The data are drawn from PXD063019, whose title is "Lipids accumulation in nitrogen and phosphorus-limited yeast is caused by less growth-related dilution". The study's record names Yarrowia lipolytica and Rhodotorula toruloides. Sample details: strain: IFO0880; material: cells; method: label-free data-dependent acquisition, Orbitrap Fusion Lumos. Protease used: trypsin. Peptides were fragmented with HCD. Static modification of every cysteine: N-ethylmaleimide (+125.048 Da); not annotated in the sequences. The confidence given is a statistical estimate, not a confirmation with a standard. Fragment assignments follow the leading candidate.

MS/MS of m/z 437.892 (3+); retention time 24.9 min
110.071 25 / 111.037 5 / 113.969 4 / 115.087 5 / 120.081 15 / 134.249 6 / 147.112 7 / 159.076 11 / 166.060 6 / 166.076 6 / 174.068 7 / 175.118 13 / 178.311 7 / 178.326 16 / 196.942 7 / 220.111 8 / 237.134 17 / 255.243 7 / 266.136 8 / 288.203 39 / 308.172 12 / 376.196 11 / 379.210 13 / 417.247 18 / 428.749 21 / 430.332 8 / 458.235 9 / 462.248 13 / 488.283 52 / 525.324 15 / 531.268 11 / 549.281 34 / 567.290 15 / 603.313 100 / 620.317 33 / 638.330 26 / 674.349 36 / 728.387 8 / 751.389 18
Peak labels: 110.07 is immonium H, 159.08 is SA internal, 175.12 is y1+, 237.13 is b2+, 288.20 is y2+, 308.17 is b3+, 379.21 is b4+, 417.25 is y3+, 458.24 is y9-H2O++, 462.25 is b5-H2O+, 488.28 is y4+, 549.28 is b6-H2O+, 567.29 is b6+, 603.31 is y5+, 620.32 is b7-H2O+, 638.33 is b7+, 674.35 is y6+
Rank 1: VHAATSAADAELR, confident
Calculated mass: 1310.6579 Da | Backbone bonds with an ion: 10 of 12 | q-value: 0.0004 | Precursor neutral mass: 1310.654 Da | Stretches of unproven order: V1-H2, T5-S6